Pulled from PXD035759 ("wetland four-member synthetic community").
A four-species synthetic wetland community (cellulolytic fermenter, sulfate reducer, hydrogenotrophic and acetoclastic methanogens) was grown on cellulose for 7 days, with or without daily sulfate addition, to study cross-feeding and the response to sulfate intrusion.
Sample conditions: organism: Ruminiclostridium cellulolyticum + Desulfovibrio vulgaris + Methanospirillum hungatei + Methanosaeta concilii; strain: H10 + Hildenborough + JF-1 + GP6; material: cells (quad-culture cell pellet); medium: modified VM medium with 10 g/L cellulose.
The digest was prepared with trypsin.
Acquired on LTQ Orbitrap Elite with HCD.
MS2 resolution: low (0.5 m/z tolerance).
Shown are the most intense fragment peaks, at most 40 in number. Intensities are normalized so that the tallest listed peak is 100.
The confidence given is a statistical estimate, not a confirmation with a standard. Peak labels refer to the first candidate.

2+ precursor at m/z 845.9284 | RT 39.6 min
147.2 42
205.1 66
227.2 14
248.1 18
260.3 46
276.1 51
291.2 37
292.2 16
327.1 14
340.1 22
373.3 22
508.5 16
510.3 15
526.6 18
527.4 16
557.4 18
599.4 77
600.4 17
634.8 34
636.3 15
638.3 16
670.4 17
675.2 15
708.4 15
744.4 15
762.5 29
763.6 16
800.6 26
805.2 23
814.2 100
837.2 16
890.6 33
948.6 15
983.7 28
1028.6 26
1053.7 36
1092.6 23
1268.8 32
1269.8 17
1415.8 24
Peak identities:
y5 599.4
b2 205.1
b3 276.1
y2 260.3
y1 147.2
y8 1053.7
y10++ 634.8
y7 890.6
y10 1268.8
y6 762.5
y11 1415.8
b9 1092.6
y3 373.3
a3 248.1
y10 isotope 1269.8
y5 isotope 600.4
y6 isotope 763.6
precursor-H2O++ 837.2
b6 638.3
y11++ 708.4
b5 510.3
y6-H2O or y12++ 744.4
Peptide candidates:
#1 M(ox)GAFSQYKYPEILK: firm, 99%
Modifications: oxidation on M1 | Calculated mass: 1689.8436 Da | Explained intensity: 60% | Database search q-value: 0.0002 | Source protein: Aldehyde-alcohol dehydrogenase (Ccel_3198, B8I0G2) | Location: 764-777 | Protein's organism: Ruminiclostridium cellulolyticum | Measured neutral mass: 1689.842 Da